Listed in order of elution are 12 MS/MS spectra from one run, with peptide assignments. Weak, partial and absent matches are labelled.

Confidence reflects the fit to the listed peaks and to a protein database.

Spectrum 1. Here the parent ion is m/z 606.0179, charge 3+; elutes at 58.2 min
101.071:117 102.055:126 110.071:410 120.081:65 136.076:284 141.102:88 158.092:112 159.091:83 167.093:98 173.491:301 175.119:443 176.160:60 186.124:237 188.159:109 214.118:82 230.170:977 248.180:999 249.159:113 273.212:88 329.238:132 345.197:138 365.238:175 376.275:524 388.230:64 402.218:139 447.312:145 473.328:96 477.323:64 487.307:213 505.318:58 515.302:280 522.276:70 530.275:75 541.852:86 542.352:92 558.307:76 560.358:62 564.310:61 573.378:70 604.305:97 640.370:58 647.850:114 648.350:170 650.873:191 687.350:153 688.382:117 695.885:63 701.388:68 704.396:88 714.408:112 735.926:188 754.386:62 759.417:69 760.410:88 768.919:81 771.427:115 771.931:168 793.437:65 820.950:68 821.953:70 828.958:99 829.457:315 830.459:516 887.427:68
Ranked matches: {"[TMT6plex]-DGLPLK[TMT6plex]ESENVR isolated at M+1": "99%"}
Molecular formula: C73[13C]8H137N19[15N]2O25
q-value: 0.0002
Assigned peaks:
101.071 117 n/a
102.055 126 immonium E
110.071 410 n/a
120.081 65 n/a
136.076 284 n/a
141.102 88 n/a
158.092 112 y1-NH3
159.091 83 n/a
167.093 98 n/a
173.491 301 n/a
175.119 443 y1
176.160 60 n/a
186.124 237 n/a
188.159 109 n/a
214.118 82 n/a
230.170 977 intact tag
248.180 999 n/a
249.159 113 n/a
273.212 88 n/a
329.238 132 n/a
345.197 138 b1
365.238 175 n/a
376.275 524 n/a
388.230 64 y3
402.218 139 b2
447.312 145 n/a
473.328 96 n/a
477.323 64 n/a
487.307 213 a3
505.318 58 n/a
515.302 280 b3
522.276 70 n/a
530.275 75 n/a
541.852 86 b6++
542.352 92 b6++ 13C
558.307 76 n/a
560.358 62 n/a
564.310 61 n/a
573.378 70 n/a
604.305 97 y5
640.370 58 n/a
647.850 114 n/a
648.350 170 n/a
650.873 191 y9++
687.350 153 n/a
688.382 117 n/a
695.885 63 n/a
701.388 68 n/a
704.396 88 n/a
714.408 112 b9++
735.926 188 y11++
754.386 62 n/a
759.417 69 n/a
760.410 88 n/a
768.919 81 n/a
771.427 115 b10++
771.931 168 b10++ 13C
793.437 65 n/a
820.950 68 n/a
821.953 70 n/a
828.958 99 n/a
829.457 315 n/a
830.459 516 n/a
887.427 68 n/a

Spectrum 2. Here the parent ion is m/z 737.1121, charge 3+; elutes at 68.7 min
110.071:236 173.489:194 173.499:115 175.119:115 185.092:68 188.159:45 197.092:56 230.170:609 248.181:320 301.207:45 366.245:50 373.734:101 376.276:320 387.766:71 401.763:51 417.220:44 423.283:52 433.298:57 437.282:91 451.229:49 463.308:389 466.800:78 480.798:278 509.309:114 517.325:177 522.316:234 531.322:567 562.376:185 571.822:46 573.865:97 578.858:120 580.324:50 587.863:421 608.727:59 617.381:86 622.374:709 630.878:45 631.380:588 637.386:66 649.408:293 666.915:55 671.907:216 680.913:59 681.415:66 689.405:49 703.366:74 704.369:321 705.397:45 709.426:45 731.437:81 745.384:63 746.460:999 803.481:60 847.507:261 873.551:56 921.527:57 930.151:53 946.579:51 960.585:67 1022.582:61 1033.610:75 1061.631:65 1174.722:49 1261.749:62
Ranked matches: {"[TMT6plex]-K[TMT6plex]GSAASTLSVTPSVSK[TMT6plex] isolated at M+2": "99%"}
Molecular formula: C88[13C]12H174N21[15N]3O30
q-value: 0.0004
Assigned peaks:
110.071 236 n/a
173.489 194 n/a
173.499 115 n/a
175.119 115 n/a
185.092 68 internal-PS
188.159 45 n/a
197.092 56 n/a
230.170 609 intact tag
248.181 320 n/a
301.207 45 n/a
366.245 50 b3++
373.734 101 y5++
376.276 320 y1
387.766 71 n/a
401.763 51 b4++
417.220 44 n/a
423.283 52 n/a
433.298 57 n/a
437.282 91 b5++
451.229 49 n/a
463.308 389 y2
466.800 78 n/a
480.798 278 b6++
509.309 114 n/a
517.325 177 n/a
522.316 234 b7-H2O++
531.322 567 b7++
562.376 185 y3
571.822 46 n/a
573.865 97 n/a
578.858 120 b8-H2O++
580.324 50 n/a
587.863 421 b8++
608.727 59 n/a
617.381 86 n/a
622.374 709 b9-H2O++
630.878 45 n/a
631.380 588 b9++
637.386 66 n/a
649.408 293 y4
666.915 55 n/a
671.907 216 b10-H2O++
680.913 59 b10++
681.415 66 b10++ 13C
689.405 49 n/a
703.366 74 n/a
704.369 321 n/a
705.397 45 n/a
709.426 45 n/a
731.437 81 b11++
745.384 63 n/a
746.460 999 y5
803.481 60 n/a
847.507 261 y6
873.551 56 b5
921.527 57 n/a
930.151 53 n/a
946.579 51 y7
960.585 67 b6
1022.582 61 n/a
1033.610 75 y8
1061.631 65 b7
1174.722 49 b8
1261.749 62 b9

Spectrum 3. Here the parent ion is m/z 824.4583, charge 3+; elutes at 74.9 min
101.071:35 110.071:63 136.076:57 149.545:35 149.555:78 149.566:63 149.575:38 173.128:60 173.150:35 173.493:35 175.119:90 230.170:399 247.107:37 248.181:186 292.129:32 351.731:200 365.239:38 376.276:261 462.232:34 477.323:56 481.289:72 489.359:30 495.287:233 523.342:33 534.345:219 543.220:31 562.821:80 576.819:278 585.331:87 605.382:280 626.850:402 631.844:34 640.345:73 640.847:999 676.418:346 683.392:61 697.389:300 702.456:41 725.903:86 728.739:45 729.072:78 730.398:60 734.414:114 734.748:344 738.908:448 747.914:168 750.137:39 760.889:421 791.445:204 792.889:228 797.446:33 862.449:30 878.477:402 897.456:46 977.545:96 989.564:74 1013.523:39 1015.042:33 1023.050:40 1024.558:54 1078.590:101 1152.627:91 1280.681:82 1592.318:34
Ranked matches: {"[TMT6plex]-K[TMT6plex]DTGEYQITVSN[Deamidated]AAGTK[TMT6plex]": "99%"}
Molecular formula: C99[13C]12H182N23[15N]3O36
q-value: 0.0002
Assigned peaks:
101.071 35 immonium Q
110.071 63 n/a
136.076 57 immonium Y
149.545 35 n/a
149.555 78 n/a
149.566 63 n/a
149.575 38 n/a
173.128 60 n/a
173.150 35 n/a
173.493 35 n/a
175.119 90 n/a
230.170 399 intact tag
247.107 37 n/a
248.181 186 n/a
292.129 32 internal-YQ
351.731 200 b2++
365.239 38 n/a
376.276 261 y1
462.232 34 n/a
477.323 56 y2
481.289 72 n/a
489.359 30 n/a
495.287 233 b5++
523.342 33 n/a
534.345 219 y3
543.220 31 n/a
562.821 80 n/a
576.819 278 b6++
585.331 87 n/a
605.382 280 y4
626.850 402 n/a
631.844 34 b7-H2O++
640.345 73 n/a
640.847 999 b7++
676.418 346 y5
683.392 61 n/a
697.389 300 b8++
702.456 41 b2
725.903 86 n/a
728.739 45 n/a
729.072 78 n/a
730.398 60 n/a
734.414 114 n/a
734.748 344 n/a
738.908 448 b9-H2O++
747.914 168 b9++
750.137 39 n/a
760.889 421 n/a
791.445 204 y6
792.889 228 n/a
797.446 33 b10++
862.449 30 n/a
878.477 402 y7
897.456 46 n/a
977.545 96 y8
989.564 74 b5
1013.523 39 n/a
1015.042 33 n/a
1023.050 40 n/a
1024.558 54 n/a
1078.590 101 y9
1152.627 91 b6
1280.681 82 b7
1592.318 34 n/a

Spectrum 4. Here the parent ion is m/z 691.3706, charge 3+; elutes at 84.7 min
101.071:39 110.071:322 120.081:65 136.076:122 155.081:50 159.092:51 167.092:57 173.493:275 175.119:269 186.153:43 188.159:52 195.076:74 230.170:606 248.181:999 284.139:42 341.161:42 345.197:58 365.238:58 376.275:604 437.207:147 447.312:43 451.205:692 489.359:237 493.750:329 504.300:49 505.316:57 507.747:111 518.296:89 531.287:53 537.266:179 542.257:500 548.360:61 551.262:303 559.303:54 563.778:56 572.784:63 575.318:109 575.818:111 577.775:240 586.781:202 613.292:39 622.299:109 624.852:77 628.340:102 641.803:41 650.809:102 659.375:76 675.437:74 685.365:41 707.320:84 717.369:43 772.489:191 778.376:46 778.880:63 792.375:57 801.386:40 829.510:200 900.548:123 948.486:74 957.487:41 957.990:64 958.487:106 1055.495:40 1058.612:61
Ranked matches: {"[TMT6plex]-C[Carbamidomethyl]TTDH[Carbamidomethyl]ISAAGPWLK[TMT6plex]": "75%", "another sequence or form": "25%"}
Assigned peaks:
101.071 39 n/a
110.071 322 immonium H
120.081 65 n/a
136.076 122 n/a
155.081 50 internal-GP
159.092 51 immonium W
167.092 57 n/a
173.493 275 n/a
175.119 269 n/a
186.153 43 n/a
188.159 52 n/a
195.076 74 n/a
230.170 606 intact tag
248.181 999 n/a
284.139 42 internal-PW
341.161 42 internal-GPW
345.197 58 n/a
365.238 58 n/a
376.275 604 y1
437.207 147 n/a
447.312 43 n/a
451.205 692 b5++
489.359 237 y2
493.750 329 n/a
504.300 49 n/a
505.316 57 n/a
507.747 111 b6++
518.296 89 n/a
531.287 53 n/a
537.266 179 n/a
542.257 500 b7-H2O++
548.360 61 n/a
551.262 303 b7++
559.303 54 n/a
563.778 56 n/a
572.784 63 n/a
575.318 109 n/a
575.818 111 n/a
577.775 240 b8-H2O++
586.781 202 b8++
613.292 39 b9-H2O++
622.299 109 b9++
624.852 77 n/a
628.340 102 n/a
641.803 41 b10-H2O++
650.809 102 b10++
659.375 76 n/a
675.437 74 y3
685.365 41 parent-H2O+++
707.320 84 b4
717.369 43 n/a
772.489 191 y4
778.376 46 n/a
778.880 63 n/a
792.375 57 b12++
801.386 40 n/a
829.510 200 y5
900.548 123 y6
948.486 74 n/a
957.487 41 n/a
957.990 64 n/a
958.487 106 n/a
1055.495 40 n/a
1058.612 61 y8

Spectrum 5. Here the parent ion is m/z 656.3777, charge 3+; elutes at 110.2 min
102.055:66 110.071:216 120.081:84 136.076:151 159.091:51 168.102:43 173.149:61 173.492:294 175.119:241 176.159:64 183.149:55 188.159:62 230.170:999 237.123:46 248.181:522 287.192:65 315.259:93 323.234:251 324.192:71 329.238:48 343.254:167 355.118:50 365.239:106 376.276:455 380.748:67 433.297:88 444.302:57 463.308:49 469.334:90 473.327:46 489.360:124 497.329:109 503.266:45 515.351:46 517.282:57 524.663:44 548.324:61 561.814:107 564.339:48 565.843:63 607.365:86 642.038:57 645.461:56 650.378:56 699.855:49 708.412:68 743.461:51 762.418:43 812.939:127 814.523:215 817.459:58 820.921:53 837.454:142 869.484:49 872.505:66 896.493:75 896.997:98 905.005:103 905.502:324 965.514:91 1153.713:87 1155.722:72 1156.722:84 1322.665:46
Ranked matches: {"[TMT6plex]-LTYTQ[Deamidated]QLEDLK[TMT6plex]R": "98%"}
Molecular formula: C82[13C]8H149N19[15N]2O27
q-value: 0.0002
Assigned peaks:
102.055 66 immonium E
110.071 216 n/a
120.081 84 n/a
136.076 151 immonium Y
159.091 51 n/a
168.102 43 n/a
173.149 61 n/a
173.492 294 n/a
175.119 241 y1
176.159 64 n/a
183.149 55 n/a
188.159 62 n/a
230.170 999 intact tag
237.123 46 n/a
248.181 522 n/a
287.192 65 n/a
315.259 93 a1
323.234 251 y3++
324.192 71 n/a
329.238 48 n/a
343.254 167 b1
355.118 50 n/a
365.239 106 n/a
376.276 455 n/a
380.748 67 y4++
433.297 88 n/a
444.302 57 b2
463.308 49 n/a
469.334 90 n/a
473.327 46 n/a
489.360 124 n/a
497.329 109 n/a
503.266 45 n/a
515.351 46 y2-NH3
517.282 57 n/a
524.663 44 n/a
548.324 61 n/a
561.814 107 n/a
564.339 48 n/a
565.843 63 y7++
607.365 86 b3
642.038 57 n/a
645.461 56 y3
650.378 56 parent-H2O+++
699.855 49 n/a
708.412 68 b4
743.461 51 y4-NH3
762.418 43 y10++
812.939 127 y11++
814.523 215 n/a
817.459 58 n/a
820.921 53 n/a
837.454 142 b5
869.484 49 n/a
872.505 66 y5-NH3
896.493 75 n/a
896.997 98 n/a
905.005 103 n/a
905.502 324 n/a
965.514 91 b6
1153.713 87 n/a
1155.722 72 n/a
1156.722 84 n/a
1322.665 46 b9

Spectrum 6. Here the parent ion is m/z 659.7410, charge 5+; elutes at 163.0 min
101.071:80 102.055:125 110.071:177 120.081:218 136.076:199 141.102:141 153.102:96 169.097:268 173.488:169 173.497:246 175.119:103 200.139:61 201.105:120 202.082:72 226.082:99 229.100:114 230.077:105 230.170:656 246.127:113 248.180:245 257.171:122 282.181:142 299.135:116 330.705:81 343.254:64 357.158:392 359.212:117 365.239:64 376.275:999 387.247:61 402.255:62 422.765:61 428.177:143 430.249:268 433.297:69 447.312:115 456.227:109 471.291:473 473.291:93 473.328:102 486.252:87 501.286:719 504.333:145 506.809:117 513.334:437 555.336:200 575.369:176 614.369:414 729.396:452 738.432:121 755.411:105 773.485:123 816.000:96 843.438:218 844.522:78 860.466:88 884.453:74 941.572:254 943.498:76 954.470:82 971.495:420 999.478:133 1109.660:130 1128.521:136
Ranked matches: {"[TMT6plex]-EAALN[Deamidated]NQPMQVMAEPSNEPAPALFHK[TMT6plex] isolated at M+1": "90%"}
Molecular formula: C139[13C]8H231N35[15N]2O44S2
Assigned peaks:
101.071 80 immonium Q
102.055 125 immonium E
110.071 177 immonium H
120.081 218 immonium F
136.076 199 n/a
141.102 141 internal-PA-CO
153.102 96 n/a
169.097 268 internal-PA
173.488 169 n/a
173.497 246 n/a
175.119 103 n/a
200.139 61 n/a
201.105 120 internal-PM-CO
202.082 72 internal-SN
226.082 99 n/a
229.100 114 internal-PM
230.077 105 internal-N[Deamidated]N
230.170 656 intact tag
246.127 113 n/a
248.180 245 n/a
257.171 122 y2++
282.181 142 y5+++
299.135 116 internal-PSN
330.705 81 y3++
343.254 64 n/a
357.158 392 internal-QPM
359.212 117 b1
365.239 64 n/a
376.275 999 y1
387.247 61 y4++
402.255 62 a2
422.765 61 y5++
428.177 143 internal-EPSN
430.249 268 b2
433.297 69 n/a
447.312 115 n/a
456.227 109 internal-PMQV
471.291 473 y6++
473.291 93 a3
473.328 102 n/a
486.252 87 n/a
501.286 719 b3
504.333 145 n/a
506.809 117 y7++
513.334 437 y2
555.336 200 y8++
575.369 176 n/a
614.369 414 b4
729.396 452 b5
738.432 121 n/a
755.411 105 n/a
773.485 123 y4
816.000 96 n/a
843.438 218 b6
844.522 78 y5
860.466 88 n/a
884.453 74 n/a
941.572 254 y6
943.498 76 a7
954.470 82 b7-NH3
971.495 420 b7
999.478 133 n/a
1109.660 130 y8
1128.521 136 n/a

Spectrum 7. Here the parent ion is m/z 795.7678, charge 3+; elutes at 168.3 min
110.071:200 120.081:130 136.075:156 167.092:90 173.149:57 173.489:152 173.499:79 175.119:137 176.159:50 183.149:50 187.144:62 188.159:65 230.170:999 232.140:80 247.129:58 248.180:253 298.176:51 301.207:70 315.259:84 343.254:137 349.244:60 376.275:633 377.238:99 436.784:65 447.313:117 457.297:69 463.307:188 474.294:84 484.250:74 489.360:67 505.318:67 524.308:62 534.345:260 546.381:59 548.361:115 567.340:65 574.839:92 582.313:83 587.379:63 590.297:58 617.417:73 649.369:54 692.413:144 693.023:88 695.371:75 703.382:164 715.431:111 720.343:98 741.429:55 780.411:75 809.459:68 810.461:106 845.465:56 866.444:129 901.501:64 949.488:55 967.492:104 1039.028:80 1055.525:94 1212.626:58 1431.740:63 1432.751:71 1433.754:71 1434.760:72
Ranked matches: {"[TMT6plex]-SDTGLYTITAVN[Deamidated]NLGTASK[TMT6plex]": "55%", "[TMT6plex]-SDTGLYTITAVNN[Deamidated]LGTASK[TMT6plex]": "35%"}
Assigned peaks, assuming the first:
110.071 200 n/a
120.081 130 n/a
136.075 156 immonium Y
167.092 90 n/a
173.149 57 n/a
173.489 152 n/a
173.499 79 n/a
175.119 137 n/a
176.159 50 n/a
183.149 50 n/a
187.144 62 n/a
188.159 65 n/a
230.170 999 intact tag
232.140 80 n/a
247.129 58 n/a
248.180 253 n/a
298.176 51 n/a
301.207 70 n/a
315.259 84 n/a
343.254 137 n/a
349.244 60 n/a
376.275 633 y1
377.238 99 n/a
436.784 65 n/a
447.313 117 n/a
457.297 69 n/a
463.307 188 y2
474.294 84 n/a
484.250 74 n/a
489.360 67 n/a
505.318 67 n/a
524.308 62 n/a
534.345 260 y3
546.381 59 n/a
548.361 115 n/a
567.340 65 n/a
574.839 92 n/a
582.313 83 n/a
587.379 63 n/a
590.297 58 b4
617.417 73 n/a
649.369 54 n/a
692.413 144 y5
693.023 88 n/a
695.371 75 n/a
703.382 164 b5
715.431 111 n/a
720.343 98 n/a
741.429 55 n/a
780.411 75 n/a
809.459 68 n/a
810.461 106 n/a
845.465 56 n/a
866.444 129 b6
901.501 64 n/a
949.488 55 b7-H2O
967.492 104 b7
1039.028 80 n/a
1055.525 94 n/a
1212.626 58 n/a
1431.740 63 n/a
1432.751 71 n/a
1433.754 71 n/a
1434.760 72 n/a

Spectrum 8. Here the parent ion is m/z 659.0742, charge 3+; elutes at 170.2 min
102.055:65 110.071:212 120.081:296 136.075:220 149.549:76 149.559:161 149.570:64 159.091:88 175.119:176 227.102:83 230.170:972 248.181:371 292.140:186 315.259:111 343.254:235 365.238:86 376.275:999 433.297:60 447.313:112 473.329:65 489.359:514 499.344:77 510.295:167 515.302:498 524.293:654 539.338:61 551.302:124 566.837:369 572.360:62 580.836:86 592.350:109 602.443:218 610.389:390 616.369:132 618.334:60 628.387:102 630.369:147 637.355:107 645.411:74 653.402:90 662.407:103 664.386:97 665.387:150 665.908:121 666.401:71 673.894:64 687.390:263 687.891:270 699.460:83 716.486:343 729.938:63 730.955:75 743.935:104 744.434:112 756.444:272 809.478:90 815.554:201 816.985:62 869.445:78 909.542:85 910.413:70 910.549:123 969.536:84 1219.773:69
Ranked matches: {"[TMT6plex]-IGDLQPH[Carbamidomethyl]IVNLLK[TMT6plex]": "75%", "another sequence or form": "25%"}
Assigned peaks:
102.055 65 n/a
110.071 212 immonium H
120.081 296 n/a
136.075 220 n/a
149.549 76 n/a
149.559 161 n/a
149.570 64 n/a
159.091 88 n/a
175.119 176 n/a
227.102 83 n/a
230.170 972 intact tag
248.181 371 n/a
292.140 186 internal-PH[Carbamidomethyl]
315.259 111 a1
343.254 235 b1
365.238 86 n/a
376.275 999 y1
433.297 60 n/a
447.313 112 n/a
473.329 65 n/a
489.359 514 y2
499.344 77 n/a
510.295 167 n/a
515.302 498 b3
524.293 654 b7++
539.338 61 n/a
551.302 124 n/a
566.837 369 n/a
572.360 62 n/a
580.836 86 b8++
592.350 109 n/a
602.443 218 y3
610.389 390 y8++
616.369 132 n/a
618.334 60 internal-PH[Carbamidomethyl]IVN
628.387 102 b4
630.369 147 b9++
637.355 107 n/a
645.411 74 n/a
653.402 90 parent-NH3+++
662.407 103 n/a
664.386 97 n/a
665.387 150 n/a
665.908 121 y9-NH3++
666.401 71 n/a
673.894 64 n/a
687.390 263 b10++
687.891 270 b10++ 13C
699.460 83 y4-NH3
716.486 343 y4
729.938 63 n/a
730.955 75 y10++
743.935 104 b11++
744.434 112 b11++ 13C
756.444 272 b5
809.478 90 n/a
815.554 201 y5
816.985 62 y12++
869.445 78 n/a
909.542 85 n/a
910.413 70 n/a
910.549 123 n/a
969.536 84 n/a
1219.773 69 y8

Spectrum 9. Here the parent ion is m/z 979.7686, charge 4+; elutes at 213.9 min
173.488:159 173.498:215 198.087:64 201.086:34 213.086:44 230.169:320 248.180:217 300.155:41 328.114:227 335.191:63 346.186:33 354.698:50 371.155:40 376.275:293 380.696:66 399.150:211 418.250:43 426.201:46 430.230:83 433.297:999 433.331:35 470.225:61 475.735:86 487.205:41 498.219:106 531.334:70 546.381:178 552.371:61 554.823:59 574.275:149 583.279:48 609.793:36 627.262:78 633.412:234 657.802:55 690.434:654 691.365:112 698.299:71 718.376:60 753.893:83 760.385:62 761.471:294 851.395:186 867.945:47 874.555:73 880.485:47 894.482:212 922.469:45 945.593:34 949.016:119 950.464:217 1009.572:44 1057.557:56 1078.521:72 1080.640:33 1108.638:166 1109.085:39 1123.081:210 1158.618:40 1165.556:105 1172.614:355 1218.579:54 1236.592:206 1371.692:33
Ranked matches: {"[TMT6plex]-TSLC[Carbamidomethyl]C[Carbamidomethyl]VQSAPPK[TMT6plex]PATGMVPDDAVEALAGSLGK[TMT6plex] isolated at M+1": "99%"}
Molecular formula: C160[13C]12H287N40[15N]3O53S3
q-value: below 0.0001
Assigned peaks:
173.488 159 n/a
173.498 215 n/a
198.087 64 n/a
201.086 34 internal-EA
213.086 44 internal-PD
230.169 320 intact tag
248.180 217 n/a
300.155 41 internal-AVE
328.114 227 internal-PDD
335.191 63 n/a
346.186 33 n/a
354.698 50 n/a
371.155 40 n/a
376.275 293 y1
380.696 66 n/a
399.150 211 internal-PDDA
418.250 43 b2
426.201 46 n/a
430.230 83 n/a
433.297 999 y2
433.331 35 n/a
470.225 61 n/a
475.735 86 n/a
487.205 41 n/a
498.219 106 internal-PDDAV
531.334 70 b3
546.381 178 y3
552.371 61 internal-PPK[TMT6plex]
554.823 59 n/a
574.275 149 n/a
583.279 48 n/a
609.793 36 n/a
627.262 78 internal-PDDAVE
633.412 234 y4
657.802 55 n/a
690.434 654 y5
691.365 112 b4
698.299 71 n/a
718.376 60 n/a
753.893 83 n/a
760.385 62 n/a
761.471 294 y6
851.395 186 b5
867.945 47 n/a
874.555 73 y7
880.485 47 n/a
894.482 212 b12++
922.469 45 a6
945.593 34 y8
949.016 119 n/a
950.464 217 b6
1009.572 44 n/a
1057.557 56 b16++
1078.521 72 b7
1080.640 33 n/a
1108.638 166 n/a
1109.085 39 n/a
1123.081 210 b17++
1158.618 40 n/a
1165.556 105 b8
1172.614 355 b18++
1218.579 54 b9-H2O
1236.592 206 b9
1371.692 33 b22++

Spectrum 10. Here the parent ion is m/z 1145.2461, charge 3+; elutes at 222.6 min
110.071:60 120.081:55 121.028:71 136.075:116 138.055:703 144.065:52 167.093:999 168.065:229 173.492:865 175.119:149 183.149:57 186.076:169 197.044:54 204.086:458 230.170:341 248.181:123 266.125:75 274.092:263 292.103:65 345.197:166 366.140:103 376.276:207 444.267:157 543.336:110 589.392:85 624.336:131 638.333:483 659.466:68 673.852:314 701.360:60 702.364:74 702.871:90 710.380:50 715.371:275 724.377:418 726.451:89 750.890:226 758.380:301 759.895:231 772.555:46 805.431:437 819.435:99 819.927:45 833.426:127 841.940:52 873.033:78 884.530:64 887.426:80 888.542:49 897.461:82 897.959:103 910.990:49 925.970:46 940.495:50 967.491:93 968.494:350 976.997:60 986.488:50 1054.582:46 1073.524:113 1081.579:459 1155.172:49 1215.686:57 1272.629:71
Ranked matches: {"[TMT6plex]-DVVFDYLH[Carbamidomethyl]ATAFQGTPLAQSVEGPSENVR": "75%", "another sequence or form": "25%"}
Assigned peaks:
110.071 60 immonium H
120.081 55 immonium F
121.028 71 n/a
136.075 116 immonium Y
138.055 703 n/a
144.065 52 n/a
167.093 999 n/a
168.065 229 n/a
173.492 865 n/a
175.119 149 y1
183.149 57 n/a
186.076 169 n/a
197.044 54 n/a
204.086 458 n/a
230.170 341 intact tag
248.181 123 n/a
266.125 75 internal-H[Carbamidomethyl]A
274.092 263 n/a
292.103 65 n/a
345.197 166 b1
366.140 103 n/a
376.276 207 n/a
444.267 157 b2
543.336 110 b3
589.392 85 n/a
624.336 131 n/a
638.333 483 b8++
659.466 68 n/a
673.852 314 b9++
701.360 60 y6
702.364 74 n/a
702.871 90 n/a
710.380 50 n/a
715.371 275 b10-H2O++
724.377 418 b10++
726.451 89 n/a
750.890 226 b11-H2O++
758.380 301 y7
759.895 231 b11++
772.555 46 n/a
805.431 437 b5
819.435 99 n/a
819.927 45 n/a
833.426 127 b12++
841.940 52 n/a
873.033 78 n/a
884.530 64 n/a
887.426 80 y8
888.542 49 n/a
897.461 82 b13++
897.959 103 b13++ 13C
910.990 49 n/a
925.970 46 b14++
940.495 50 a6
967.491 93 b15-H2O++
968.494 350 b6
976.997 60 n/a
986.488 50 y9
1054.582 46 n/a
1073.524 113 y10
1081.579 459 b7
1155.172 49 n/a
1215.686 57 n/a
1272.629 71 y12

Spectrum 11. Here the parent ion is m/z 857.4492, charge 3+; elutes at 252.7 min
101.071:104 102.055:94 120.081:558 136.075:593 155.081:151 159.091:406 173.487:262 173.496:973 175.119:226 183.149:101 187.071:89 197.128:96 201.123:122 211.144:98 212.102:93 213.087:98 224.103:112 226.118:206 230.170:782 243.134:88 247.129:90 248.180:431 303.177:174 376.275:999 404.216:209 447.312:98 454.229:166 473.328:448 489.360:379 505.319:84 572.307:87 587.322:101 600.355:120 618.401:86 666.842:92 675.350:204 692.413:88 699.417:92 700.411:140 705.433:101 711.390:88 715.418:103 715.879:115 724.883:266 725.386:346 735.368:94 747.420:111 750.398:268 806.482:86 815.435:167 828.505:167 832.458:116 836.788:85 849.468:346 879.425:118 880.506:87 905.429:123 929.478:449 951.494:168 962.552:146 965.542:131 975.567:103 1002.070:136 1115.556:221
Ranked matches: {"[TMT6plex]-LEDIDNWIYVDSATSEIK[TMT6plex] isolated at M+1": "99%"}
Molecular formula: C110[13C]8H183N23[15N]2O38
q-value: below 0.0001
Assigned peaks:
101.071 104 n/a
102.055 94 immonium E
120.081 558 n/a
136.075 593 immonium Y
155.081 151 n/a
159.091 406 immonium W
173.487 262 n/a
173.496 973 n/a
175.119 226 n/a
183.149 101 n/a
187.071 89 n/a
197.128 96 n/a
201.123 122 n/a
211.144 98 n/a
212.102 93 n/a
213.087 98 n/a
224.103 112 n/a
226.118 206 n/a
230.170 782 intact tag
243.134 88 n/a
247.129 90 n/a
248.180 431 n/a
303.177 174 n/a
376.275 999 y1
404.216 209 n/a
447.312 98 n/a
454.229 166 n/a
473.328 448 n/a
489.360 379 y2
505.319 84 n/a
572.307 87 n/a
587.322 101 b3
600.355 120 n/a
618.401 86 y3
666.842 92 n/a
675.350 204 n/a
692.413 88 n/a
699.417 92 n/a
700.411 140 b4
705.433 101 y4
711.390 88 n/a
715.418 103 n/a
715.879 115 n/a
724.883 266 n/a
725.386 346 n/a
735.368 94 n/a
747.420 111 n/a
750.398 268 n/a
806.482 86 y5
815.435 167 b5
828.505 167 n/a
832.458 116 n/a
836.788 85 n/a
849.468 346 n/a
879.425 118 n/a
880.506 87 n/a
905.429 123 n/a
929.478 449 b6
951.494 168 n/a
962.552 146 n/a
965.542 131 n/a
975.567 103 n/a
1002.070 136 n/a
1115.556 221 b7

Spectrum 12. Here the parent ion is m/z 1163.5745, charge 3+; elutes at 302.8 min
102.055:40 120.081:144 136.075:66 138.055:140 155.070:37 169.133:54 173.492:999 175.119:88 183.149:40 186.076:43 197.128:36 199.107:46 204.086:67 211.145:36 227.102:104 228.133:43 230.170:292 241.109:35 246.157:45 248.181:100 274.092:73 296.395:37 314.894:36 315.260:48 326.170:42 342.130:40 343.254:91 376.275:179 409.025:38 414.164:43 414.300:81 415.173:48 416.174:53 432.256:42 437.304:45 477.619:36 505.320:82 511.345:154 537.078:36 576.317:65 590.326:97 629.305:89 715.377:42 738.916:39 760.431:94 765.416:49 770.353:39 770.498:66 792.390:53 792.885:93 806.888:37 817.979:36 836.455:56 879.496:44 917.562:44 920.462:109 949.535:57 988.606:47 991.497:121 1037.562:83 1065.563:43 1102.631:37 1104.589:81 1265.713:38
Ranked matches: {"[TMT6plex]-LPAPGSNGNLEDMDPEFQQLLAC[Carbamidomethyl]GLGTSVAR isolated at M+2": "35%", "[TMT6plex]-LPAPGSN[Deamidated]GNLEDMDPEFQQLLAC[Carbamidomethyl]GLGTSVAR isolated at M+1": "30%", "[TMT6plex]-LPAPGSNGNLEDMDPEFQ[Deamidated]QLLAC[Carbamidomethyl]GLGTSVAR isolated at M+1": "10%", "[TMT6plex]-LPAPGSNGNLEDMDPEFQQ[Deamidated]LLAC[Carbamidomethyl]GLGTSVAR isolated at M+1": "10%", "another sequence or form": "15%"}
The 1 Da shift has two readings: isotope or deamidation.
Assigned peaks, assuming the first:
102.055 40 immonium E
120.081 144 immonium F
136.075 66 n/a
138.055 140 n/a
155.070 37 n/a
169.133 54 n/a
173.492 999 n/a
175.119 88 y1
183.149 40 n/a
186.076 43 n/a
197.128 36 n/a
199.107 46 n/a
204.086 67 n/a
211.145 36 n/a
227.102 104 n/a
228.133 43 internal-GLG
230.170 292 intact tag
241.109 35 n/a
246.157 45 y2
248.181 100 n/a
274.092 73 n/a
296.395 37 n/a
314.894 36 n/a
315.260 48 a1
326.170 42 n/a
342.130 40 internal-DPE
343.254 91 b1
376.275 179 n/a
409.025 38 n/a
414.164 43 n/a
414.300 81 n/a
415.173 48 n/a
416.174 53 n/a
432.256 42 y4
437.304 45 n/a
477.619 36 n/a
505.320 82 n/a
511.345 154 b3
537.078 36 n/a
576.317 65 n/a
590.326 97 y6
629.305 89 n/a
715.377 42 n/a
738.916 39 n/a
760.431 94 y8
765.416 49 n/a
770.353 39 n/a
770.498 66 n/a
792.390 53 n/a
792.885 93 n/a
806.888 37 n/a
817.979 36 n/a
836.455 56 n/a
879.496 44 n/a
917.562 44 n/a
920.462 109 y9
949.535 57 n/a
988.606 47 n/a
991.497 121 y10
1037.562 83 b9
1065.563 43 n/a
1102.631 37 n/a
1104.589 81 y11
1265.713 38 n/a

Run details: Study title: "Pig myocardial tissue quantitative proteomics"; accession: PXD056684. This sample is of Sus scrofa domesticus origin. The sample: strain: Large White; material: myocardial tissue. The protein sample was treated with trypsin for digestion. The measurements used Orbitrap Fusion as the mass spectrometer and HCD for fragmentation.